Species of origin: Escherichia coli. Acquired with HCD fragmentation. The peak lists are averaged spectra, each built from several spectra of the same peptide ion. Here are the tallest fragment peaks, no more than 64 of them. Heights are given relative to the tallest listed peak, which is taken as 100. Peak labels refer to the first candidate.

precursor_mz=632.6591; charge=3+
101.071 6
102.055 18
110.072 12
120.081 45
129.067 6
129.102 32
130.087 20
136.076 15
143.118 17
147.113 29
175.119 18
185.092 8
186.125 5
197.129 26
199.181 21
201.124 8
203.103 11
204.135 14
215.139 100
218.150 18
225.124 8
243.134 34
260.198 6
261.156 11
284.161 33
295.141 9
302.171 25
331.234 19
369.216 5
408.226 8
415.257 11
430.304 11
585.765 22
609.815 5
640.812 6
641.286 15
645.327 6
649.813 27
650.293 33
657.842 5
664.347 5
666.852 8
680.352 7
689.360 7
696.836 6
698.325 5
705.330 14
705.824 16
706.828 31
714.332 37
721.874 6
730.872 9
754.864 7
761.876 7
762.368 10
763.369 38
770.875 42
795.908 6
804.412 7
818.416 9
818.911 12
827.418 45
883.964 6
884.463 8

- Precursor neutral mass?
  1894.955 Da, which is the difference m/z − 1.00728 multiplied by 3.

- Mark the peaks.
  101.071 imm. Q, 102.055 a1, 120.081 imm. F, 129.067 GA internal, 129.102 y1-H2O, 130.087 y1-NH3, 147.113 y1, 186.125 y2-H2O, 204.135 y2, 215.139 a2, 225.124 b2-H2O, 243.134 b2, 261.156 y3, 408.226 y4, 664.347 y7, 705.330 y14-H2O++, 705.824 y14-NH3++, 714.332 y14++, 761.876 y15-H2O++, 762.368 y15-NH3++, 770.875 y15++, 818.416 y16-H2O++, 818.911 y16-NH3++, 827.418 y16++, 883.964 y17++, 884.463 y17++ iso1

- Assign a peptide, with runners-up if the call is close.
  {"ELLIEAQNLGLGAQFGGK with a potassium ion in place of a proton (+37.956 Da) (unlocalised)": "almost certain, 99%"}

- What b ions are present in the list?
  b2.

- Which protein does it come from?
  Fumarate hydratase class I, aerobic (fumA, P0AC33), residues 275 to 292.